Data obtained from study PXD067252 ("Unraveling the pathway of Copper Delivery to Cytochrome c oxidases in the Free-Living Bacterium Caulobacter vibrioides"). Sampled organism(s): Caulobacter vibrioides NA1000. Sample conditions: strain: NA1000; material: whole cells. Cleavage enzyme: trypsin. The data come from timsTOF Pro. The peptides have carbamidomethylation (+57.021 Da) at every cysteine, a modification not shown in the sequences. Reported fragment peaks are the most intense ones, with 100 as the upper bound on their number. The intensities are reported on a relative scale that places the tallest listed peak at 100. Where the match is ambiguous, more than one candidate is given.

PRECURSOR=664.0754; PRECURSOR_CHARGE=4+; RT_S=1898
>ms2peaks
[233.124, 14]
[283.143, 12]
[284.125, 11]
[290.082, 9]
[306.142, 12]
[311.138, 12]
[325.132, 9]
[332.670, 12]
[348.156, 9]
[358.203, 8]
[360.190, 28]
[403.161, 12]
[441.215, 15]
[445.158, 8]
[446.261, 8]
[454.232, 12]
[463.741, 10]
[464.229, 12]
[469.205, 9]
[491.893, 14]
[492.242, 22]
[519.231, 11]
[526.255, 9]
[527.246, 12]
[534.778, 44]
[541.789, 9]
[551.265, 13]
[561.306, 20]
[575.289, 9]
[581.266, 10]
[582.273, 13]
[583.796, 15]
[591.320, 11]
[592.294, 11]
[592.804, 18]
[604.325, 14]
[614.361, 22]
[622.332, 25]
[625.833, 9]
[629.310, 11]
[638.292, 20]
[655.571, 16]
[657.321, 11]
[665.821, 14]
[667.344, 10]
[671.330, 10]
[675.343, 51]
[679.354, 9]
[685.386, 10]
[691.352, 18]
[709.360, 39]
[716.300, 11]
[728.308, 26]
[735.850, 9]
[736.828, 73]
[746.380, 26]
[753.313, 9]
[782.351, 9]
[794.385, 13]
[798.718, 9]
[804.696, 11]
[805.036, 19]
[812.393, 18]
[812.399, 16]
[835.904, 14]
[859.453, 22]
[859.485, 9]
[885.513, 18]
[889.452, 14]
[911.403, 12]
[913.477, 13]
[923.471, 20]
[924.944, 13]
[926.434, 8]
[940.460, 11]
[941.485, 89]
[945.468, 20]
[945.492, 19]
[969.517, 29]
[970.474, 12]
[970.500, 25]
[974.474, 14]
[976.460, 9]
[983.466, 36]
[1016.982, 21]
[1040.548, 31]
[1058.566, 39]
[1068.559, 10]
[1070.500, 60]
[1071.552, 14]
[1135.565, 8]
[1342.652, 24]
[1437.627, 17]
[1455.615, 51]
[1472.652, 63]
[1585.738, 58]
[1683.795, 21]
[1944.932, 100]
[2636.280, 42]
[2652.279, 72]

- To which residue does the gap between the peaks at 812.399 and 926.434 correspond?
  The gap is 114.035, which matches asparagine (N), residue mass 114.043.

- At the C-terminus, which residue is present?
  Residue: arginine (R).

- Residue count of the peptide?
  It has 24 residues.

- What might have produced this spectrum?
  {"KIGADHSPYVICELSGNHNGSLER": "99%"}

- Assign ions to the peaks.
  561.306	y5
675.343	y6
812.399	y7
926.434	y8
983.466	y9
492.242	y9++
1070.500	y10
592.294	y11++
1472.652	y13
736.828	y13++
1585.738	y14
1944.932	y17
804.696	y22+++
622.332	b6
709.360	b7
1068.559	b10
534.778	b10++
591.320	b11++
671.330	b12++
735.850	b13++
835.904	b15++
657.321	y6-H2O
794.385	y7-H2O
527.246	y10-NH3++
1455.615	y13-NH3
728.308	y13-NH3++
604.325	b6-H2O
691.352	b7-H2O
526.255	b10-NH3++
1040.548	a10
290.082	CE internal
348.156	SPY internal
360.190	PYV internal
403.161	ICE internal
805.036	y22+++ isotope

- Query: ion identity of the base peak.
  At m/z 1944.932: y17, corresponding to the last 17 residues (PYVICELSGNHNGSLER), charge 1+.

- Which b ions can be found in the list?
  b6, b7, b10, b11, b12, b13 and b15.

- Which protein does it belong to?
  NeuB-family N-acetylneuraminate synthase (CCNA_02961, A0A0H3CBW2), residues 18 to 41.